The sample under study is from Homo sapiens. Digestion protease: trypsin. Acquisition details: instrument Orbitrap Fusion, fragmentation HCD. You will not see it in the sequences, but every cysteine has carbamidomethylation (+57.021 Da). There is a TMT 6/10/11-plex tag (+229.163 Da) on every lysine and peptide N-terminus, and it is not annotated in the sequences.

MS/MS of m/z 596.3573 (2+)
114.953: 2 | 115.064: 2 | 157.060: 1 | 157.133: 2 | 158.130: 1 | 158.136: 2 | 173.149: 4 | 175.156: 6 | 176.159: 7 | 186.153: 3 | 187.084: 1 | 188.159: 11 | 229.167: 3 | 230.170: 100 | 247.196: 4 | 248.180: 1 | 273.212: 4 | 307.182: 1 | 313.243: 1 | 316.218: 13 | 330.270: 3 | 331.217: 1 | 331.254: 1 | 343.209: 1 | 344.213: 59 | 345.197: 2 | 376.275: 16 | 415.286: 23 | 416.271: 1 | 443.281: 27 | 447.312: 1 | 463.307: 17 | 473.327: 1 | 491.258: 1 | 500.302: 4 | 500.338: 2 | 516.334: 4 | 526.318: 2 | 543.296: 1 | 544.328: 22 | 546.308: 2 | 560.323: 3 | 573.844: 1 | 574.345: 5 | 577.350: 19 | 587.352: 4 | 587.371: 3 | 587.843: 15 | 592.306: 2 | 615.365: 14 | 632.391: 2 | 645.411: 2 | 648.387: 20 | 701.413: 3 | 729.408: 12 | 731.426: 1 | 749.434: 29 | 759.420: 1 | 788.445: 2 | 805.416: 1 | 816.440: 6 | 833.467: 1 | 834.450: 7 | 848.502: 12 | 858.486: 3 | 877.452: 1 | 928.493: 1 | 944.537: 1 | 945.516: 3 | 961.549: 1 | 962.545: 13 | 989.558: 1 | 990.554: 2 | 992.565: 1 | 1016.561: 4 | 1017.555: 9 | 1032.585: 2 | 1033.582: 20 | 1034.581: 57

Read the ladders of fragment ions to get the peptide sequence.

At charge 2+, a precursor m/z of 596.3573 gives a neutral mass of 1190.700 Da.

y ions in order from the C-terminus, measured from water plus a proton (19.018):
y1 376.275: +357.257 = K(+229.16)
y2 463.307: +87.032 = S
y3 577.350: +114.043 = N
y4 648.387: +71.037 = A
y5 749.434: +101.047 = T
y6 848.502: +99.068 = V
From the final y ion to the whole peptide (MH+): 343.21 = N with the terminal +229.16

The b ladder begins at 1.007 (a proton) and is read from the N-terminus:
b1 344.213: +343.206 = N with the terminal +229.16
b2 443.281: +99.068 = V
b3 544.328: +101.047 = T
b4 615.365: +71.037 = A
b5 729.408: +114.043 = N
b6 816.440: +87.032 = S
From the last b ion to the whole peptide (MH+, less water): 357.26 = K(+229.16)

Assigned peptide NVTANSK, theoretical mass 1190.702 Da.

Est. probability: 0.99
Peaks accounted for: 230.170: tag ion | 316.218: a1 | 344.213: b1 | 376.275: y1 | 415.286: a2 | 443.281: b2 | 463.307: y2 | 516.334: a3 | 526.318: b3-H2O | 544.328: b3 | 560.323: y3-NH3 | 577.350: y3 | 587.352: precursor-H2O++ | 587.371: a4 | 587.843: precursor-NH3++ | 615.365: b4 | 648.387: y4 | 701.413: a5 | 729.408: b5 | 731.426: y5-H2O | 749.434: y5 | 788.445: a6 | 816.440: b6 | 848.502: y6